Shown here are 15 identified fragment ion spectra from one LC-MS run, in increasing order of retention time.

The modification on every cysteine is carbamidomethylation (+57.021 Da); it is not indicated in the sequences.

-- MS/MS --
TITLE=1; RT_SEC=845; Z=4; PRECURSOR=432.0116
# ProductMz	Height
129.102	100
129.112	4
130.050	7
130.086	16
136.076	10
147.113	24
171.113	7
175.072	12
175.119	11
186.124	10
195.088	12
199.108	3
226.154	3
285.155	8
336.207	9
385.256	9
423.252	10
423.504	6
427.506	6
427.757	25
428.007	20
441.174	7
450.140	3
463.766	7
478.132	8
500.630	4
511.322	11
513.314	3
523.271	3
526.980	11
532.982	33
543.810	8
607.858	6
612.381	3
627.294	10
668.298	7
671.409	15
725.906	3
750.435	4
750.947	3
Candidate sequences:
1) KPTAIKTEGKPAEVKK (99%)
Mass error: -1.3 ppm
Fragment matches:
y1 +K 147.113
y6 671.409
y6++ 336.207
y10++ 543.810
y11++ +K 607.858
y14++ +TAI 750.435
y14+++ 500.630
y15+++ +P 532.982
b2 +KP 226.154
b5 +TAI 511.322
b9++ 463.766
b14++ 725.906
b15+++ +K 526.980
y1-H2O 129.102
y1-NH3 130.086
parent-H2O++++ 427.506
parent-NH3++++ 427.757
parent-NH3++++ isotope 428.007

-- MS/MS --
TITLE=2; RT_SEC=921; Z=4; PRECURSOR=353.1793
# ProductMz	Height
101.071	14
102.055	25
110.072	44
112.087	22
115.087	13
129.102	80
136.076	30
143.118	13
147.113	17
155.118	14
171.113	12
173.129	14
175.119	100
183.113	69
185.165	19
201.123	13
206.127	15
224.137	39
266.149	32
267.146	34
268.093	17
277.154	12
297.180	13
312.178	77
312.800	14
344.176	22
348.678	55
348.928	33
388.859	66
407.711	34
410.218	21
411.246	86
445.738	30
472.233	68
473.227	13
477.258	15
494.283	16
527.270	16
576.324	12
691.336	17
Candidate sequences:
1) QVEYAKEDGSKR (90%)
Mass error: -4.6 ppm
Fragment matches:
y1 +R 175.119
y4++ +GSK 224.137
y6 +ED 691.336
y7++ +K 410.218
y8++ +A 445.738
y9++ +Y 527.270
a1 101.071
parent-H2O++++ 348.678
parent-NH3++++ 348.928
imm. E 102.055
imm. R-NH3 112.087
imm. Y 136.076

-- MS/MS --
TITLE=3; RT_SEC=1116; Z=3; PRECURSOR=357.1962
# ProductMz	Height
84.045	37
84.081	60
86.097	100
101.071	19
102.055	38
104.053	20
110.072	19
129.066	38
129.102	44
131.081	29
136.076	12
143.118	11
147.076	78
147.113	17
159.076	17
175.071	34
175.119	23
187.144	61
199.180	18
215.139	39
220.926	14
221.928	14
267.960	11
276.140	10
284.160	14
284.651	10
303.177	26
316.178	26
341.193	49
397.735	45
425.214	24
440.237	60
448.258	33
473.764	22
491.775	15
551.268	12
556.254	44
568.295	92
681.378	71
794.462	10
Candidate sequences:
1) SSTLIQHQR (99%)
Mass error: -0.8 ppm
Fragment matches:
y1 +R 175.119
y2 +Q 303.177
y3 +H 440.237
y4 +Q 568.295
y4++ 284.651
y5 +I 681.378
y5++ 341.193
y6 +L 794.462
y6++ 397.735
y7++ +T 448.258
y8++ +S 491.775
b2 +SS 175.071
y4-NH3 551.268
y4-NH3++ 276.140
a2 147.076
int TL-CO 187.144
int TL 215.139
imm. Q-NH3 84.045
imm. L/I 86.097
imm. Q 101.071
imm. H 110.072

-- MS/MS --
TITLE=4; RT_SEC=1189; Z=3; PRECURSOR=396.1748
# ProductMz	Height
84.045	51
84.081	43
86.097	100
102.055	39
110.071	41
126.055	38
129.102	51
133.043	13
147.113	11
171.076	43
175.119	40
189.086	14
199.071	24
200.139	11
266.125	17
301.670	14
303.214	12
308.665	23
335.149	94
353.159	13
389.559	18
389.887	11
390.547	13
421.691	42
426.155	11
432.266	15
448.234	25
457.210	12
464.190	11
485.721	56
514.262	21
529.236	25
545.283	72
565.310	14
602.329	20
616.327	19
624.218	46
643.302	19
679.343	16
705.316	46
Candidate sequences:
1) ESGAHCPLCR (99%)
Mass error: +0.6 ppm
Fragment matches:
y1 +R 175.119
y2 +C 335.149
y3 +L 448.234
y4 +P 545.283
y5 +C 705.316
y5++ 353.159
y6++ +H 421.691
y7++ +A 457.210
y8++ +G 485.721
y9++ +S 529.236
b2-H2O 199.071
b5-H2O 464.190
b6-H2O 624.218
a1 102.055
a2 189.086
int GAH 266.125
int GAHC 426.155
imm. E-H2O 84.045
imm. L/I 86.097
imm. H 110.071
imm. C(cam) 133.043

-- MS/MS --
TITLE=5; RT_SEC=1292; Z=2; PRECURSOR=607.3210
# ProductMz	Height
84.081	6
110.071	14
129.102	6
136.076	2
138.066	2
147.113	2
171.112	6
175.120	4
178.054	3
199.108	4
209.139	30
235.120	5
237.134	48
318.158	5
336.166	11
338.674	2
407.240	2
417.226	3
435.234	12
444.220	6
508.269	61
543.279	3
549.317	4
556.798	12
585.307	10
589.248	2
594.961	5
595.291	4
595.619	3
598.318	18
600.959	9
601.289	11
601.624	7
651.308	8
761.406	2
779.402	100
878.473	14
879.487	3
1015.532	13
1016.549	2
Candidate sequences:
1) TPHVPYRESK (99%)
Mass error: +1.9 ppm
Fragment matches:
y1 +K 147.113
y6 779.402
y7 +V 878.473
y8 +H 1015.532
y8++ 508.269
y9++ +P 556.798
b2 +TP 199.108
b3 +H 336.166
b4 +V 435.234
y1-H2O 129.102
b3-H2O 318.158
b4-H2O 417.226
a2 171.112
a4 407.240
parent-H2O++ 598.318
int HV-CO 209.139
int PH 235.120
int HV 237.134
imm. K-NH3 84.081
imm. H 110.071
imm. Y 136.076

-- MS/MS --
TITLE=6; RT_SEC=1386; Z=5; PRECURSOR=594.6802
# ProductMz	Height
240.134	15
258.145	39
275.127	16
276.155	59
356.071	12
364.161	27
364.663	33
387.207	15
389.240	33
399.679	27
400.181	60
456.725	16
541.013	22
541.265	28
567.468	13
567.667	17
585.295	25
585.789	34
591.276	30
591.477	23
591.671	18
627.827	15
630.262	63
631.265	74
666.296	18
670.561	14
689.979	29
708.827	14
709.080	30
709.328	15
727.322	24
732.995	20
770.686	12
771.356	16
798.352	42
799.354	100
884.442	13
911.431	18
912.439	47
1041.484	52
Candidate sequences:
1) HHQEKLEASDCDHQQNSPTLERPGR (90%)
Mass error: +1.7 ppm
Fragment matches:
y11++ 627.827
y17+++ 666.296
y18+++ +A 689.979
y19+++ +E 732.995
y20+++ +L 770.686
b2 +HH 275.127
b6++ 387.207
b7-H2O 884.442
parent-NH3^5 591.276
parent-NH3^5 isotope 591.477

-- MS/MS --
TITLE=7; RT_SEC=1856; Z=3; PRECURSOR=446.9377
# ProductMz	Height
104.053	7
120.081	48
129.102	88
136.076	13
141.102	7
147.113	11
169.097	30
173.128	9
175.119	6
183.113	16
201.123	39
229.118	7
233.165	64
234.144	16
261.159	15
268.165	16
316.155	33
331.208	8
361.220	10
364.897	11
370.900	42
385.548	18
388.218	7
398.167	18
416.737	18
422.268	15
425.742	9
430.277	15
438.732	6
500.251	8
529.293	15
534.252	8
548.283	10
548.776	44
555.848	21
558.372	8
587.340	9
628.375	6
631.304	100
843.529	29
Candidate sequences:
1) EVPAVPETLKKK (90%)
Mass error: -0.4 ppm
Fragment matches:
y1 +K 147.113
y7 843.529
y7++ 422.268
y10++ +PAV 555.848
y10+++ 370.900
b2 +EV 229.118
y1-H2O 129.102
a2 201.123

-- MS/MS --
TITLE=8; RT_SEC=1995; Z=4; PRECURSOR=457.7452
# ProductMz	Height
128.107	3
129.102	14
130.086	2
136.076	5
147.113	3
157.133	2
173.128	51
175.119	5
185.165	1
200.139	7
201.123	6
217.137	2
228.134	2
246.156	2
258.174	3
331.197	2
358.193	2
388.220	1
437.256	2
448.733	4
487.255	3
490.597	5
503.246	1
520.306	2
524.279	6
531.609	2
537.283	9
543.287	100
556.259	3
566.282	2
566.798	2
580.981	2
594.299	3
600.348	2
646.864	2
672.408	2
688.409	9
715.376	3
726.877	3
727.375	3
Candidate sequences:
1) SIGTCNRPLGAGEALRR (98%)
Mass error: -0.9 ppm
Fragment matches:
y1 +R 175.119
y4++ +ALR 258.174
y10++ 520.306
y12+++ +NR 437.256
y13+++ +C 490.597
y14+++ +T 524.279
y15+++ +G 543.287
y16+++ +I 580.981
b2 +SI 201.123
y12-NH3++ 646.864
y13-NH3++ 726.877
a2 173.128
y13-NH3++ isotope 727.375

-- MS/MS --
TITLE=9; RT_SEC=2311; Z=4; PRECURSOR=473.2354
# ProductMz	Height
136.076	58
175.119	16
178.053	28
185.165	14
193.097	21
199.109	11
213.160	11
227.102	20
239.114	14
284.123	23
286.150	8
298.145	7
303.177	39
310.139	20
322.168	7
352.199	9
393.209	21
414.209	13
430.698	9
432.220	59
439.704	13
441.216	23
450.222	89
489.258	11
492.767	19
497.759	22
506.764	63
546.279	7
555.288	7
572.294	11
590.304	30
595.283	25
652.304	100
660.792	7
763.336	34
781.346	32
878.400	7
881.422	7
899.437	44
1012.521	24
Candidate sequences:
1) THLHTPPDLPEGYEQR (99%)
Mass error: +3.0 ppm
Fragment matches:
y1 +R 175.119
y2 +Q 303.177
y3 +E 432.220
y4 +Y 595.283
y4++ 298.145
y5 +G 652.304
y6 +E 781.346
y7 +P 878.400
y7++ 439.704
b2 +TH 239.114
b3 +L 352.199
b4 +H 489.258
b5 +T 590.304
b8 +PPD 899.437
b8++ 450.222
b9 +L 1012.521
b9++ 506.764
b10++ +P 555.288
y2-NH3 286.150
y3-H2O 414.209
y6-H2O 763.336
y7-H2O++ 430.698
b5-H2O 572.294
b8-H2O 881.422
b8-H2O++ 441.216
b9-H2O++ 497.759
int TP 199.109
int PE 227.102
int PEG 284.123
int PPD 310.139
imm. Y 136.076

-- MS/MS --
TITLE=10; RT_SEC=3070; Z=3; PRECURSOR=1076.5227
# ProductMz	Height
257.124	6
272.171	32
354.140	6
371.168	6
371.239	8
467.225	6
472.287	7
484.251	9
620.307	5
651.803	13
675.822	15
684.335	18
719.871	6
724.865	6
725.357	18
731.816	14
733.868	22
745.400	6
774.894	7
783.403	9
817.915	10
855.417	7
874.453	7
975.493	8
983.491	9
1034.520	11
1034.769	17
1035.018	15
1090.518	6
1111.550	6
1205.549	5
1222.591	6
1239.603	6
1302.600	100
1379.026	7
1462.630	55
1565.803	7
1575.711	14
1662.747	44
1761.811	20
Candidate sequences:
1) QNQLKDQQQQQVVSLCPDDTECLTVPR (99%)
Mass error: +3.6 ppm
Fragment matches:
y2 +PR 272.171
y3 +V 371.239
y4 +T 472.287
y6 +CL 745.400
y7 +E 874.453
y8 +T 975.493
y9 +D 1090.518
y10 +D 1205.549
y11 +P 1302.600
y11++ 651.803
y12 +C 1462.630
y12++ 731.816
y13 +L 1575.711
y14 +S 1662.747
y15 +V 1761.811
b3 +QNQ 371.168
b4 +L 484.251
b8 983.491
b9 +Q 1111.550
b10 +Q 1239.603
b10++ 620.307
b11++ +Q 684.335
b12++ +V 733.868
b13 +V 1565.803
b13++ 783.403
b3-NH3 354.140
b4-NH3 467.225
b10-NH3 1222.591
b11-NH3++ 675.822
b12-H2O++ 724.865
b12-NH3++ 725.357
b13-NH3++ 774.894
b14-H2O++ 817.915
int QQ 257.124

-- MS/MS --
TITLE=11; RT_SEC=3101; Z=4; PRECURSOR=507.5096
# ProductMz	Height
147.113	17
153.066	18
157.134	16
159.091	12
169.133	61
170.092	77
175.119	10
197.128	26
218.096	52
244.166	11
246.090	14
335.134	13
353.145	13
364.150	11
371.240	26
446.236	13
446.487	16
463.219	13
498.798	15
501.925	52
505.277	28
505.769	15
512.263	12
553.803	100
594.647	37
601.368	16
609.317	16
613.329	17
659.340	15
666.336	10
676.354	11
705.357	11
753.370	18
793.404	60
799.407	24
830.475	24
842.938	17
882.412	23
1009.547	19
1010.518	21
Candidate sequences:
1) NMPVSFEVIKESGPPHMK (99%)
Mass error: +3.8 ppm
Fragment matches:
y1 +K 147.113
y4 +PHM 512.263
y5 +P 609.317
y6 +G 666.336
y7 +S 753.370
y8 +E 882.412
y12++ 676.354
y14++ +SF 793.404
y15++ +V 842.938
y16+++ +P 594.647
y16++++ 446.236
b2 +NM 246.090
a2 218.096
int SFE 364.150
int VSFE 463.219
int PVSFEV 659.340
y16++++ isotope 446.487

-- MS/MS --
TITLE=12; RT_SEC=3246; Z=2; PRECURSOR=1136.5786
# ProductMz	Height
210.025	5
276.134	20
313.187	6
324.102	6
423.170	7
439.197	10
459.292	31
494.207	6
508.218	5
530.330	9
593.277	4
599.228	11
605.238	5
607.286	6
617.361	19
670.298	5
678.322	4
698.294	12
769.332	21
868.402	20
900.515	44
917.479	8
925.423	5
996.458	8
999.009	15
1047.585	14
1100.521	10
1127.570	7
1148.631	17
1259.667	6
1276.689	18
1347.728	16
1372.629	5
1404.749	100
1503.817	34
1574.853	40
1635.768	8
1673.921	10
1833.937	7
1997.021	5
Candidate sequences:
1) FQYCVAVGAQTFPSVSAPSKK (99%)
Mass error: +3.0 ppm
Fragment matches:
y4 459.292
y5 +A 530.330
y6 +S 617.361
y9 +PSV 900.515
y10 +F 1047.585
y11 +T 1148.631
y12 +Q 1276.689
y13 +A 1347.728
y14 +G 1404.749
y15 +V 1503.817
y16 +A 1574.853
y17 +V 1673.921
y18 +C 1833.937
y18++ 917.479
y19 +Y 1997.021
y19++ 999.009
b2 +FQ 276.134
b3 +Y 439.197
b4 +C 599.228
b5 +V 698.294
b6 +A 769.332
b7 +V 868.402
b8 +G 925.423
b9 +A 996.458
b12 +QTF 1372.629
y12-NH3 1259.667
a5 670.298
parent-H2O++ 1127.570
int PSK 313.187
int YC 324.102
int YCV 423.170
int YCVA 494.207

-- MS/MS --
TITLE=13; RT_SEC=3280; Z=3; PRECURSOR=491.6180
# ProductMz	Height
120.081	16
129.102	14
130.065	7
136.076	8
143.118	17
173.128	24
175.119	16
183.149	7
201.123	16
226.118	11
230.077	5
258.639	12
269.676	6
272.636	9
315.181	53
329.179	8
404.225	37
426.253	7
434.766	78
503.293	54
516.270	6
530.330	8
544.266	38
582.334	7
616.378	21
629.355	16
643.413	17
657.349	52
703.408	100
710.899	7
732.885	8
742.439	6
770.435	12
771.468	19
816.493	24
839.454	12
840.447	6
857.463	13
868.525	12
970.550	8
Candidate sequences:
1) LRNCIISLVTQR (99%)
Mass error: +1.9 ppm
Fragment matches:
y1 +R 175.119
y3 +TQ 404.225
y4 +V 503.293
y5 +L 616.378
y6 +S 703.408
y7 +I 816.493
b4 544.266
b4++ 272.636
b5 +I 657.349
b5++ 329.179
b6 +I 770.435
b7 +S 857.463
b8 +L 970.550
b7-H2O 839.454
b7-NH3 840.447
a4 516.270
a5 629.355
a6 742.439
int IS-CO 173.128
int IS 201.123
Probable co-eluting peptide: IPQLLLER (2+, m/z 491.31): y4 530.330, y5 643.413, y6 771.468, y7 868.525

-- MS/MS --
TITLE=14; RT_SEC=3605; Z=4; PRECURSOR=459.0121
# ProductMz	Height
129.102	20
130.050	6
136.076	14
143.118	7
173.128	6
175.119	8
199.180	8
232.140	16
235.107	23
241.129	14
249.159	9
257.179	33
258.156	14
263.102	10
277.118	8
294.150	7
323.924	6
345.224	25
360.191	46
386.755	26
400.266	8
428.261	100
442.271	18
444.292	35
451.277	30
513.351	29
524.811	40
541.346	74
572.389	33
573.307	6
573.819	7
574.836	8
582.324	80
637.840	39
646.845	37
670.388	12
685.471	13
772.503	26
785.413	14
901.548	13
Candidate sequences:
1) TRLGLEDFESLKVIGR (99%)
Mass error: +2.0 ppm
Fragment matches:
y1 +R 175.119
y2 +G 232.140
y3 +I 345.224
y4 +V 444.292
y5 +K 572.389
y6 +L 685.471
y7 +S 772.503
y7++ 386.755
y8 +E 901.548
y8++ 451.277
y9++ +F 524.811
y10++ +D 582.324
y11++ +E 646.845
b2 +TR 258.156
b4 +LG 428.261
b5 +L 541.346
b6 +E 670.388
b7 +D 785.413
y8-H2O++ 442.271
y11-H2O++ 637.840
b2-NH3 241.129
a4 400.266
a5 513.351
int DF-CO 235.107
int DF 263.102
int FE 277.118

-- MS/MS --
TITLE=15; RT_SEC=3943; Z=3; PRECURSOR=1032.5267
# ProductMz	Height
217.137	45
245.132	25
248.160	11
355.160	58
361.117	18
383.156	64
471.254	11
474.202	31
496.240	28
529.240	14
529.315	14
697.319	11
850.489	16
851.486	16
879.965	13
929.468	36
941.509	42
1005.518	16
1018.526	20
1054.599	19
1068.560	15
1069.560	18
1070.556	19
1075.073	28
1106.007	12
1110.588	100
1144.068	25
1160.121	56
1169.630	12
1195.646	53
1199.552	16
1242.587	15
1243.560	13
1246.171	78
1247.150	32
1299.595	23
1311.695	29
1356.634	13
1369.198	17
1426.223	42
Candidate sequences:
1) LMNDMTAVALNYGIYKQDLPSLDEKPR (99%)
Mass error: +3.7 ppm
Fragment matches:
y4 529.315
y8 941.509
y8++ 471.254
y9 +L 1054.599
y10 +D 1169.630
y15++ 879.965
y17++ +NY 1018.526
y18++ +L 1075.073
y19++ +A 1110.588
y20++ +V 1160.121
y21++ +A 1195.646
y22++ +T 1246.171
y23++ +M 1311.695
y24++ +D 1369.198
y25++ +N 1426.223
b2 +LM 245.132
b4 +ND 474.202
a2 217.137
int MND 361.117

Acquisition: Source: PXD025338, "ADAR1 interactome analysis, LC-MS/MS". Sample organism: Homo sapiens. Recorded for this sample: strain: HEK-293T; material: cells. Enzyme used for proteolysis: trypsin. Acquisition: HCD on Q Exactive.